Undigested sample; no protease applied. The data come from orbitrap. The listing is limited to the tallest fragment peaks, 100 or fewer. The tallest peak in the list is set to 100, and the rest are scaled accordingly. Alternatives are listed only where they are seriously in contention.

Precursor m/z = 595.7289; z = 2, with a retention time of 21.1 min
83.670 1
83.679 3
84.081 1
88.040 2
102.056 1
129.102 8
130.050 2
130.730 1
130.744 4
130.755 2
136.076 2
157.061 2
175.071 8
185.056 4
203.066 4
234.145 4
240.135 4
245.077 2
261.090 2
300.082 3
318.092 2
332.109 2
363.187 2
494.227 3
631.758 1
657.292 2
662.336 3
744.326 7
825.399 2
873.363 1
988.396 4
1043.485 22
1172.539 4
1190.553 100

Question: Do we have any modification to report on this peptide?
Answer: Nope.

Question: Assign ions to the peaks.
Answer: 175.071 = a2 | 744.326 = y6 | 988.396 = y8 | 203.066 = b2 | 234.145 = y2 | 185.056 = b2-H2O | 300.082 = b3-H2O | 494.227 = y4 | 88.040 = a1 | 657.292 = y5 | 363.187 = y3 | 136.076 = Y immonium | 318.092 = b3 | 332.109 = internal SDE | 84.081 = K-NH3 immonium | 102.056 = E immonium | 873.363 = y7

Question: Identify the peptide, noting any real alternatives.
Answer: DSDESYMEKS (99%)